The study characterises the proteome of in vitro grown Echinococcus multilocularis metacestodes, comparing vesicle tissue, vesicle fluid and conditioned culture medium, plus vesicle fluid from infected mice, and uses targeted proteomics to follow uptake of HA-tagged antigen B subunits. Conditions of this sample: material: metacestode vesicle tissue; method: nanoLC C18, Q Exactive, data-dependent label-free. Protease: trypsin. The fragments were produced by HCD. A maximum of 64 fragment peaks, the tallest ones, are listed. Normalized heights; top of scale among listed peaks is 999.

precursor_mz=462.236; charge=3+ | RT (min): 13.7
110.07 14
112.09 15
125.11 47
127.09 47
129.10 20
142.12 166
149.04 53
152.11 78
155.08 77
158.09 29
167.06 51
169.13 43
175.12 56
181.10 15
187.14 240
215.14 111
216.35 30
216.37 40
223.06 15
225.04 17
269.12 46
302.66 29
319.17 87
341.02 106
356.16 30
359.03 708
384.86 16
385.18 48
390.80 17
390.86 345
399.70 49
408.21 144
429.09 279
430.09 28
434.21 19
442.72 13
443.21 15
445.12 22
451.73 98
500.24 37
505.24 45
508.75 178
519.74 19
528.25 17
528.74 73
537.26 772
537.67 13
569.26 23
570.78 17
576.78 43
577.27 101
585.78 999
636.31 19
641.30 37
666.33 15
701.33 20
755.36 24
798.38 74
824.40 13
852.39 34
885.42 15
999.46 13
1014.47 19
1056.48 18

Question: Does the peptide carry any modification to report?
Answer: No modification to report.

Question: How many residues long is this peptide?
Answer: 14 residues.

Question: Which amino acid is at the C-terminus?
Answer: Arginine (R)

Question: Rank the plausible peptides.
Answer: LTPGNSPGRGESGR (99%)

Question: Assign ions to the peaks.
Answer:
| m/z | ion |
|---|---|
| 112.09 | imm R-NH3 |
| 127.09 | int(PG-CO) |
| 155.08 | int(PG) |
| 158.09 | y1-NH3 |
| 175.12 | y1 |
| 187.14 | a2 |
| 215.14 | b2 |
| 269.12 | int(PGN) |
| 319.17 | y3 |
| 356.16 | int(PGNS) |
| 390.86 | y12+++ |
| 399.70 | y8-NH3++ |
| 408.21 | y8++ |
| 442.72 | y9-H2O++ |
| 443.21 | y9-NH3++ |
| 451.73 | y9++ |
| 500.24 | y10-NH3++ |
| 505.24 | y5 |
| 508.75 | y10++ |
| 528.25 | y11-H2O++ |
| 528.74 | y11-NH3++ |
| 537.26 | y11++ |
| 576.78 | y12-H2O++ |
| 585.78 | y12++ |
| 636.31 | y13++ |
| 701.33 | y7-NH3 |
| 798.38 | y8-NH3 |
| 885.42 | y9-NH3 |
| 999.46 | y10-NH3 |
| 1056.48 | y11-NH3 |